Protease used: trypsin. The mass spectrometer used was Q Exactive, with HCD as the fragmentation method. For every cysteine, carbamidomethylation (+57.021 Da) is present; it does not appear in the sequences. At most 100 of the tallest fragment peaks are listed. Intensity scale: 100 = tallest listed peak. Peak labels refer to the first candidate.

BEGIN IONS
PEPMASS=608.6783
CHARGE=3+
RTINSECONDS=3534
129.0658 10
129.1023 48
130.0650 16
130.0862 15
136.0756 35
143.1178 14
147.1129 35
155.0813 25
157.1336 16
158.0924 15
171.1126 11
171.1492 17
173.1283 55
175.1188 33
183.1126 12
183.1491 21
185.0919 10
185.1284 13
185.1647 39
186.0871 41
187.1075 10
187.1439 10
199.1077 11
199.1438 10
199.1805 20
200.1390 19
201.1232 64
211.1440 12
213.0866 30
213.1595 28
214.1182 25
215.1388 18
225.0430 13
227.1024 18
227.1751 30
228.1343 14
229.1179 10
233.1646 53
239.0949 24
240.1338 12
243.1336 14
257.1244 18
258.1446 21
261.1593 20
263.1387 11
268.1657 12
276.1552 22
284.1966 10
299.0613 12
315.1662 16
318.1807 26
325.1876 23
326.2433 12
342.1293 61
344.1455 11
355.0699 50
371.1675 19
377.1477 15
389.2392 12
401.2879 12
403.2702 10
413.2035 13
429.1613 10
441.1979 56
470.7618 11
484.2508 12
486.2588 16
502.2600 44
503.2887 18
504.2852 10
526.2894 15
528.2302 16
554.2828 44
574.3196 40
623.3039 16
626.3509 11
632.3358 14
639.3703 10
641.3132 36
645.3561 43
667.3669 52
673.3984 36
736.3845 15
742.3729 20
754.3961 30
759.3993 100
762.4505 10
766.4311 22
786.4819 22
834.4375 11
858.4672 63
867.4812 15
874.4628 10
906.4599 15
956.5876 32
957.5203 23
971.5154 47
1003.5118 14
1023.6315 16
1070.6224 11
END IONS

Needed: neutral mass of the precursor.
1823.013 Da, obtained as 3 × (m/z − 1.00728).

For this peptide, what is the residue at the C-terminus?
K, lysine.

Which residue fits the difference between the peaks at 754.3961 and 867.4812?
The gap comes to 113.0851. The residue that fits is leucine or isoleucine (L/I), residue mass 113.0841.

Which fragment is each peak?
y1 +K	147.1129
y2 +E	276.1552
y3 +I	389.2392
y5 +AN	574.3196
y6 +A	645.3561
y7 +N	759.3993
y8 +V	858.4672
y10 +LV	1070.6224
b2 +LS	201.1232
b4 +PD	413.2035
b6 +EV	641.3132
b7 +L	754.3961
b8 +L	867.4812
y1-H2O	129.1023
y1-NH3	130.0862
y2-H2O	258.1446
y4-NH3	486.2588
y7-NH3	742.3729
y9-NH3^2+	470.7618
b2-H2O	183.1126
b6-H2O	623.3039
b7-H2O	736.3845
a2	173.1283
internal NAA	257.1244
internal VLL	326.2433
internal PDE	342.1293
internal DEV	344.1455
internal NAAN	371.1675
internal SPDE	429.1613
internal PDEV	441.1979
internal PDEVL	554.2828
internal PDEVLL	667.3669

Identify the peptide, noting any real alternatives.
LSPDEVLLVVNAANIEK - 0.99

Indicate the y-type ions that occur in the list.
y1, y2, y3, y5, y6, y7, y8 and y10.

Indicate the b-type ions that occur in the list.
b2, b4, b6, b7 and b8.

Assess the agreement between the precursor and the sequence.
A theoretical m/z of 608.6753 puts the error at +5.0 ppm.

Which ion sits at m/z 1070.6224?
The ion observed at m/z 1070.6224 is y10. It represents the last 10 residues (LVVNAANIEK), charge 1+.